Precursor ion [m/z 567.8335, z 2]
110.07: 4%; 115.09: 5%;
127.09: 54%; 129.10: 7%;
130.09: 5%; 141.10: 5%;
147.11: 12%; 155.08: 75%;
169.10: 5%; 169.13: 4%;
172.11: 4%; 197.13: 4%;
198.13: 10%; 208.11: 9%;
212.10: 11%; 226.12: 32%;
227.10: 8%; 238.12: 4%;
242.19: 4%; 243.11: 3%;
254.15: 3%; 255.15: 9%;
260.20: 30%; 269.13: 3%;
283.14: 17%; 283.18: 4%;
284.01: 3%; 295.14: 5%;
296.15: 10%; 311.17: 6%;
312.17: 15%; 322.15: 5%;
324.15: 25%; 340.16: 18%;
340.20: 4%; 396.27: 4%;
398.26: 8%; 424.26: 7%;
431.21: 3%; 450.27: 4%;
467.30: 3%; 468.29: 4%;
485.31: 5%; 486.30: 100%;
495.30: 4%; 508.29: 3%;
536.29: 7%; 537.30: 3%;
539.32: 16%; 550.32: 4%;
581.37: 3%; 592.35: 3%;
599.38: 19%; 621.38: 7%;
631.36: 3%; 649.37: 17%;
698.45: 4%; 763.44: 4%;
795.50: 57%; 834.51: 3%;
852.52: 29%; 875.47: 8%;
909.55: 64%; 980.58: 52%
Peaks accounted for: {"127.09": "a2", "129.10": "y1-18", "130.09": "y1-17", "141.10": "int PA-28", "147.11": "y1", "155.08": "b2", "169.10": "int PA", "169.13": "int PV-28", "197.13": "int PV", "198.13": "a3", "208.11": "b3-18", "212.10": "int GGP", "226.12": "b3", "227.10": "int PQ(deam)", "242.19": "y2-18", "254.15": "int GPV", "255.15": "a4", "260.20": "y2", "283.14": "b4", "311.17": "int GGPV", "322.15": "b5-18", "398.26": "y7^2", "468.29": "y4-18", "486.30": "y4", "508.29": "a7", "536.29": "b7", "539.32": "y11^2", "599.38": "y5", "621.38": "a8", "631.36": "b8-18", "649.37": "b8", "698.45": "y6", "795.50": "y7", "852.52": "y8", "875.47": "b10", "909.55": "y9", "980.58": "y10"}
Candidates, best first:
  GPAGGPVLPQ(deam)LK (99%)
Elemental formula: C52H87N13O15
Mass error: +7.0 ppm
Share of listed intensity explained: 82%
Bond coverage: 10 of 11
Protein's organism: Homo sapiens
Observed mass: 1133.652 Da

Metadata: Sample source (organism): Homo sapiens. Digestion: trypsin. The data were collected using HCD fragmentation.